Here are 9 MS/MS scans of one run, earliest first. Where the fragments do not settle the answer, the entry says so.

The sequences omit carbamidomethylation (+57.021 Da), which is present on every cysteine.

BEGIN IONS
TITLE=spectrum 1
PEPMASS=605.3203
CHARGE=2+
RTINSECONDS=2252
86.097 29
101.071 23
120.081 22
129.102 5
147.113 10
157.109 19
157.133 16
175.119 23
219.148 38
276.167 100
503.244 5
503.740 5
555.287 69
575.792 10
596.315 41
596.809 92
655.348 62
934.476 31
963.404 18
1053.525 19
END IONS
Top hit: RPSVDHIETR, 90%
From protein: UDP-N-acetylmuramoyl-L-alanyl-D-glutamate--2,6-diaminopimelate ligase (murE, Q88N81)
Residues: 249-258
Precursor neutral mass: 1208.626 Da
Order taken from the database: P2-D5, H6-E8
Peak assignments: 86.097 [L/I immonium]; 157.109 [y1-H2O]; 175.119 [y1]; 276.167 [y2]; 555.287 [b5]; 596.315 [precursor-H2O++]; 596.809 [precursor-NH3++]; 655.348 [y5]; 934.476 [b8]; 1053.525 [y9]

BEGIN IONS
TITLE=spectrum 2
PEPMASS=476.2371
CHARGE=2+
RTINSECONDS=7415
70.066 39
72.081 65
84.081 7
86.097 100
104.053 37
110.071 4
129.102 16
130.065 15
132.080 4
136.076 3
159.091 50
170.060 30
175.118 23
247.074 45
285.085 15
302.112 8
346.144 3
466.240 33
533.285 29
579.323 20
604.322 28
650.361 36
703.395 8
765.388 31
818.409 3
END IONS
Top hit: WDALAGYR, 99%
From protein: Outer membrane ferric siderophore receptor (PP_0267, Q88R67)
Residues: 638-645
Precursor neutral mass: 950.460 Da
Order taken from the database: A5-Y7
Peak assignments: 86.097 [L/I immonium]; 136.076 [Y immonium]; 159.091 [W immonium]; 175.118 [y1]; 302.112 [b2]; 466.240 [y4]; 579.323 [y5]; 650.361 [y6]; 765.388 [y7]

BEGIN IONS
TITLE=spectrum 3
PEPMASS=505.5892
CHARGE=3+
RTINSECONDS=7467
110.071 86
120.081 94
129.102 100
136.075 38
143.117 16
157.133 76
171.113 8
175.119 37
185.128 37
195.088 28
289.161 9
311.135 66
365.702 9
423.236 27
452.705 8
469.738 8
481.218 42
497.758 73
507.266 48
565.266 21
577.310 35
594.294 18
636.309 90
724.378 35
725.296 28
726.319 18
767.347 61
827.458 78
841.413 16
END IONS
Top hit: QAQLLGHMAFEGGR, 99%
From protein: Gamma-glutamylputrescine oxidase (puuB, Q88K44)
Residues: 94-107
Precursor neutral mass: 1513.746 Da
Order taken from the database: Q1-Q3, F10-E11
Peak assignments: 110.071 [H immonium]; 120.081 [F immonium]; 143.117 [internal LG-CO]; 171.113 [internal LG]; 175.119 [y1]; 195.088 [internal GH]; 289.161 [y3]; 311.135 [b3-NH3]; 365.702 [b7-H2O++]; 423.236 [b4-H2O]; 452.705 [y8++]; 481.218 [y9++]; 565.266 [y5]; 594.294 [y11++]; 636.309 [y6]; 767.347 [y7]

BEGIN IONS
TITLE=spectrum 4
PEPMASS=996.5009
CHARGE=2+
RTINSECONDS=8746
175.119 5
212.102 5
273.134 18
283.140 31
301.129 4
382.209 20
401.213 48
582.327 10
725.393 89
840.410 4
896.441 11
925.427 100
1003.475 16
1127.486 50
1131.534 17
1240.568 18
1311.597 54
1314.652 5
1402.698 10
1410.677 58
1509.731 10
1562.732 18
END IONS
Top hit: LSPNAVVAISDPSWENHR, 45%; alternatively ISPNAVVAISDPSWENHR, 45%
These differ only by I and L, which have the same mass.
Precursor neutral mass: 1990.987 Da
Peak assignments for the leading candidate: 175.119 [y1]; 212.102 [internal PN]; 283.140 [internal PNA]; 382.209 [internal PNAV]; 582.327 [b6]; 896.441 [y16++]; 925.427 [y7]; 1127.486 [y9]; 1240.568 [y10]; 1311.597 [y11]; 1410.677 [y12]; 1509.731 [y13]

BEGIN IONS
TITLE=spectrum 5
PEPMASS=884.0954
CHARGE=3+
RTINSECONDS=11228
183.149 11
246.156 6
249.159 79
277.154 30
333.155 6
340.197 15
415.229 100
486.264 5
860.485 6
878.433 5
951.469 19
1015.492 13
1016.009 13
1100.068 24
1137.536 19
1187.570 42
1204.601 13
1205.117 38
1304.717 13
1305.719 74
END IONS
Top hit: YLTNEQFDQWVRPENMLAPGGKG, 60%; alternatively another sequence or form, 40%
Precursor neutral mass: 2649.264 Da
Peak assignments: 249.159 [a2]; 277.154 [b2]; 340.197 [internal PGGK]; 415.229 [y5]; 486.264 [y6]; 951.469 [y17++]; 1015.492 [y18++]; 1187.570 [y21++]

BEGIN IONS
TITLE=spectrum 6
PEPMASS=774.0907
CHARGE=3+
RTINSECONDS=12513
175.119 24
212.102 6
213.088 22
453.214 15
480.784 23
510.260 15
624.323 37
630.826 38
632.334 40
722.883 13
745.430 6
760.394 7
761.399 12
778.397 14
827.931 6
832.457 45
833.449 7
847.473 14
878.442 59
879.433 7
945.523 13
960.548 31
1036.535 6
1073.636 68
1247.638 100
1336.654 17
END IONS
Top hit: KHELPLELLPNGFSLSAAIDR, 90%
From protein: Glycosyl transferase (PP_1786, Q88LZ0)
Residues: 151-171
Precursor neutral mass: 2319.250 Da
Order taken from the database: K1-E7, P10-N11, G12-F13, S16-D20
Peak assignments: 175.119 [y1]; 212.102 [internal PN]; 480.784 [b8++]; 510.260 [y10-NH3++]; 624.323 [y12++]; 632.334 [y6]; 745.430 [y7]; 832.457 [y8]; 847.473 [b7]; 960.548 [b8]; 1036.535 [y10]; 1073.636 [b9]; 1247.638 [y12]

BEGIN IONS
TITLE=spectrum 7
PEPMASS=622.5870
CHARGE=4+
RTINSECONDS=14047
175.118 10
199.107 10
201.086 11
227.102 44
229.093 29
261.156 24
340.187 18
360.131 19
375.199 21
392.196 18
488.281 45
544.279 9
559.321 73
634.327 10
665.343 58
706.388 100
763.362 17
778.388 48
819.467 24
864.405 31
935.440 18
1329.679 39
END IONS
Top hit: AELHLHLEGSLEPELLFALAER, 90%
From protein: Adenine deaminase (PP_0591, Q88QA3)
Residues: 11-32
Precursor neutral mass: 2486.319 Da
Order taken from the database: A1-E2, L3-S10, L11-E12, P13-E14, A20-E21
Peak assignments: 175.118 [y1]; 199.107 [internal EP-CO]; 201.086 [b2]; 227.102 [internal EP]; 340.187 [internal LEP]; 375.199 [y3]; 488.281 [y4]; 544.279 [b10++]; 559.321 [y5]; 665.343 [b12++]; 706.388 [y6]; 778.388 [b14++]; 819.467 [y7]; 1329.679 [b12]
Further peaks fit a co-eluting peptide: NNMVEAAAEATEELMNK/3 at m/z 622.29, with 229.093 [b2]; 261.156 [y2]; 360.131 [b3]; 392.196 [y3]; 763.362 [y6]; 864.405 [y7]

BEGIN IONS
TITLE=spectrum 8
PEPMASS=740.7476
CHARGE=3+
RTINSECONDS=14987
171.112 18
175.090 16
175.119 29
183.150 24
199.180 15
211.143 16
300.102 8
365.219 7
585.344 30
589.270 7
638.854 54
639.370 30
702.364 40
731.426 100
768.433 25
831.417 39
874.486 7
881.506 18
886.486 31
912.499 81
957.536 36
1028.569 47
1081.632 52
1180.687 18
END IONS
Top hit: VAAVMLVPYPPGIPLIMPGER, 90%
From protein: Lysine decarboxylase (ldcC, A0A140FWL0)
Residues: 681-701
Precursor neutral mass: 2219.221 Da
Order taken from the database: V1-A2, A3-L6, V7-Y9, P10-I13, P14-L15, M17-E20
Peak assignments: 171.112 [b2]; 175.119 [y1]; 365.219 [internal PPGI]; 585.344 [b6]; 589.270 [y5]; 638.854 [y12++]; 702.364 [y6]; 912.499 [y8]

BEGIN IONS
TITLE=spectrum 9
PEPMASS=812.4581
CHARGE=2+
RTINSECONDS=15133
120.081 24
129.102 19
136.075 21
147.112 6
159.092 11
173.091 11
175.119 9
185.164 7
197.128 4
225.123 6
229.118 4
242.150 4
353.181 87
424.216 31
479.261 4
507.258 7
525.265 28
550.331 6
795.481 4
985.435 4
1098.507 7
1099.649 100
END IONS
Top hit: [Gln->pyro-Glu]-QLQATPGLAVIMLSAK, 90%
From protein: DNA-binding response regulator (gltR-I, Q88R63)
Residues: 67-82
Precursor neutral mass: 1622.902 Da
Order taken from the database: Q1-L2, P6-A15
Peak assignments: 129.102 [y1-H2O]; 147.112 [y1]; 173.091 [internal AT]; 197.128 [a2]; 225.123 [b2]; 242.150 [internal LQ]; 353.181 [b3]; 424.216 [b4]; 507.258 [b5-H2O]; 525.265 [b5]; 550.331 [y11++]; 1099.649 [y11]

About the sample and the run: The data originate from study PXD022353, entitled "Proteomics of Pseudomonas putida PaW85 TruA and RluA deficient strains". Sample from Pseudomonas putida KT2440. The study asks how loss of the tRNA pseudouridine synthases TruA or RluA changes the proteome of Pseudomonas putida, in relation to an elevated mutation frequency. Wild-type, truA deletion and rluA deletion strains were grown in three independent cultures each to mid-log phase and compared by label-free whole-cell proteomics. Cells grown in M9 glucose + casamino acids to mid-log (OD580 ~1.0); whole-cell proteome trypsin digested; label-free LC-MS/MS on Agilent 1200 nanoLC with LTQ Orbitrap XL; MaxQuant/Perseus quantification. Sample conditions: strain: PaW85 (KT2440 isogenic); material: whole cells; genotype: wild type; medium: M9 glucose + casamino acids; time: mid-log phase. The proteins had been digested by trypsin. The experiment used LTQ Orbitrap XL as its mass spectrometer.